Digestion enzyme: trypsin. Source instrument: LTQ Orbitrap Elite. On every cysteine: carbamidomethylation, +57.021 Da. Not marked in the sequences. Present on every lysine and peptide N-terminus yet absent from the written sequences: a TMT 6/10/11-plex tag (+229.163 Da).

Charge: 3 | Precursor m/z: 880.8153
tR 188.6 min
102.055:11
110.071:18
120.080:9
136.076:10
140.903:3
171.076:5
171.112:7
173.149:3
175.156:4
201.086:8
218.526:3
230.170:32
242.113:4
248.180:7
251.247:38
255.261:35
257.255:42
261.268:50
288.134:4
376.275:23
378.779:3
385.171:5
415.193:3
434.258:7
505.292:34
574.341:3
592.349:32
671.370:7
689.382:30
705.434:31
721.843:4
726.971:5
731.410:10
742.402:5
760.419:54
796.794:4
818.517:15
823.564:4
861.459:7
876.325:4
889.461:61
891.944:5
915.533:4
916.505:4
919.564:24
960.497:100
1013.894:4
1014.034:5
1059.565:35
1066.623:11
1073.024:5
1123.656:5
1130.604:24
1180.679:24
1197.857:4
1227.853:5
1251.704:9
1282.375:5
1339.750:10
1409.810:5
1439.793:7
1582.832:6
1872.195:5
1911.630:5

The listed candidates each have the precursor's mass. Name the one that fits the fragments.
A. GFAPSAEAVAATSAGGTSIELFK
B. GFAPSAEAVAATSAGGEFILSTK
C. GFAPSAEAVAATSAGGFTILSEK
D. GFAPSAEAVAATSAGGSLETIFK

GFAPSAEAVAATSAGGFTILSEK, labeled C. How many b and y ions match? 14 for A, 14 for B, 18 for C and 14 for D.

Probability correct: 0.99
Ion assignments:
960.497 b8
889.461 b7
760.419 b6
1059.565 b9
505.292 b3
592.349 y3
230.170 tag ion
705.434 y4
689.382 b5
1130.604 b10
919.564 y6
1180.679 y9
376.275 y1
818.517 y5
1066.623 y7
102.055 immonium E
120.080 immonium F
1251.704 y10
201.086 AE internal
171.112 AV internal
1439.793 y12
671.370 b5-H2O
434.258 b2
385.171 PSAE internal
742.402 b6-H2O
1123.656 y8
574.341 y3-H2O